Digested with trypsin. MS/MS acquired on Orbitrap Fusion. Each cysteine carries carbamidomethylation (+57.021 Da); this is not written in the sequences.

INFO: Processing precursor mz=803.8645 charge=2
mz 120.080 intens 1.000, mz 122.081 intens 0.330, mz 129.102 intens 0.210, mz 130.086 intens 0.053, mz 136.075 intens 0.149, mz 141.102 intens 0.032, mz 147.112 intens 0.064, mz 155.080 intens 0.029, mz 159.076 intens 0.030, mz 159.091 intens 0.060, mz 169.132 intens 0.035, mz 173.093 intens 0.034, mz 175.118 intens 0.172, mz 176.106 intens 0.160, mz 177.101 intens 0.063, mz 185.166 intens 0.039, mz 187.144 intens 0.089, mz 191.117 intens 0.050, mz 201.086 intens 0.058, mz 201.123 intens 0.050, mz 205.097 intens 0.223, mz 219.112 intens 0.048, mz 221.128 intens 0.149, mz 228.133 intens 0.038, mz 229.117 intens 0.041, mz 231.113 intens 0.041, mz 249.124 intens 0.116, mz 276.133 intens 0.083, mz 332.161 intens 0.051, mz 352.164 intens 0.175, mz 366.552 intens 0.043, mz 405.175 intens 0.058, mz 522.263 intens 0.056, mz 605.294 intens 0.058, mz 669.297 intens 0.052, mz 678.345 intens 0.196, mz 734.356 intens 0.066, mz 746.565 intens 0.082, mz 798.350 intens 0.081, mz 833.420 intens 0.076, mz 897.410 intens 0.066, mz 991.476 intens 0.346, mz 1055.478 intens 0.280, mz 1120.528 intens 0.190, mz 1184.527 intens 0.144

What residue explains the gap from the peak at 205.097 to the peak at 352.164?
The separation is 147.067, consistent with phenylalanine (F) at residue mass 147.068.

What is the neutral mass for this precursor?
1605.714 Da, the result of (m/z minus 1.00728) times 2.

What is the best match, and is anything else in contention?
FGFAEGTVEM[+15.9949]FAER
Confidence in the match: 0.99

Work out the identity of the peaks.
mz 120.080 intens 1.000 [F immonium], mz 122.081 intens 0.330 [?], mz 129.102 intens 0.210 [?], mz 130.086 intens 0.053 [?], mz 136.075 intens 0.149 [?], mz 141.102 intens 0.032 [?], mz 147.112 intens 0.064 [?], mz 155.080 intens 0.029 [?], mz 159.076 intens 0.030 [internal GT], mz 159.091 intens 0.060 [?], mz 169.132 intens 0.035 [?], mz 173.093 intens 0.034 [internal AE-CO], mz 175.118 intens 0.172 [y1], mz 176.106 intens 0.160 [?], mz 177.101 intens 0.063 [a2], mz 185.166 intens 0.039 [?], mz 187.144 intens 0.089 [?], mz 191.117 intens 0.050 [internal FA-CO], mz 201.086 intens 0.058 [internal AE], mz 201.123 intens 0.050 [internal TV], mz 205.097 intens 0.223 [b2], mz 219.112 intens 0.048 [internal FA], mz 221.128 intens 0.149 [?], mz 228.133 intens 0.038 [?], mz 229.117 intens 0.041 [internal VE], mz 231.113 intens 0.041 [?], mz 249.124 intens 0.116 [?], mz 276.133 intens 0.083 [internal GFA], mz 332.161 intens 0.051 [?], mz 352.164 intens 0.175 [b3], mz 366.552 intens 0.043 [?], mz 405.175 intens 0.058 [internal GFAE], mz 522.263 intens 0.056 [y4], mz 605.294 intens 0.058 [?], mz 669.297 intens 0.052 [y5], mz 678.345 intens 0.196 [?], mz 734.356 intens 0.066 [?], mz 746.565 intens 0.082 [?], mz 798.350 intens 0.081 [y6], mz 833.420 intens 0.076 [?], mz 897.410 intens 0.066 [y7], mz 991.476 intens 0.346 [y9-CH4SO], mz 1055.478 intens 0.280 [y9], mz 1120.528 intens 0.190 [y10-CH4SO], mz 1184.527 intens 0.144 [y10]

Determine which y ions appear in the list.
y1, y4, y5, y6, y7, y9 and y10.

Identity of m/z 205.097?
Assignment for m/z 205.097: b2, i.e. the first 2 residues (FG), charge 1+.

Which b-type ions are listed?
b2 and b3.

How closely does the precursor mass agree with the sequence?
The calculated m/z comes out at 803.8639, for an error of +0.7 ppm.